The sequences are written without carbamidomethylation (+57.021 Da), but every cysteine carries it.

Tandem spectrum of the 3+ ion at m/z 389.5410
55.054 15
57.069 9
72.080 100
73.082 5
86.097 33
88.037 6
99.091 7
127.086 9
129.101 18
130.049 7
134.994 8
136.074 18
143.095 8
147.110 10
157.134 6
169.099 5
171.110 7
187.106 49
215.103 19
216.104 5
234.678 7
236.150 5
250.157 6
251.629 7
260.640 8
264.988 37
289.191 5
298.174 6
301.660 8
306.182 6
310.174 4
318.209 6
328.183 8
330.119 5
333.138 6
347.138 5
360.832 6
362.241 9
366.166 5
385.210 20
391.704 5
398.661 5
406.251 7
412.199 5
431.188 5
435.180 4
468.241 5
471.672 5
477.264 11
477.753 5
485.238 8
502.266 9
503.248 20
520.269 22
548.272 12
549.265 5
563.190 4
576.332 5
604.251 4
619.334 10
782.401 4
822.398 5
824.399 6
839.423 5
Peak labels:
147.11,y1 +K
318.21,y2 +K(carb)
520.27,y4 +DS
260.64,y4^2
619.33,y5 +V
310.17,y5^2
782.40,y6 +Y
391.70,y6^2
839.42,y7 +G
215.10,b2 +DV
328.18,b3 +L
385.21,b4 +G
548.27,b5 +Y
129.10,y1-18
502.27,y4-18
503.25,y4-17
301.66,y5-17^2
822.40,y7-17
468.24,y8-17^2
187.11,a2
171.11,LG internal
72.08,immonium V
86.10,immonium L/I
136.07,immonium Y
73.08,immonium V+i
Suggested sequence: DVLGYVDSK(carb)K (prob. 85%)
Calculated monoisotopic mass: 1165.5979 Da | Bond coverage: 7 of 9 | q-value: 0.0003 | Residues whose order the peaks leave open: D1-V2, D7-S8

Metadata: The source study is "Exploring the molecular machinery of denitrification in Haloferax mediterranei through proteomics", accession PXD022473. This sample is of Haloferax mediterranei ATCC 33500 origin. The sample: strain: R-4 (ATCC 33500); material: membrane fraction (detergent micelles); genotype: wild type; treatment: anaerobic with 50 mM nitrate (denitrifying); time: 6 days anaerobic incubation; medium: 20% salt water with 0.5% yeast extract; extract: Triton X-100 solubilised membrane proteins; method: reversed-phase peptide LC, positive ESI QTOF, Auto MS/MS. Digest: trypsin. Fragmentation technique: CID.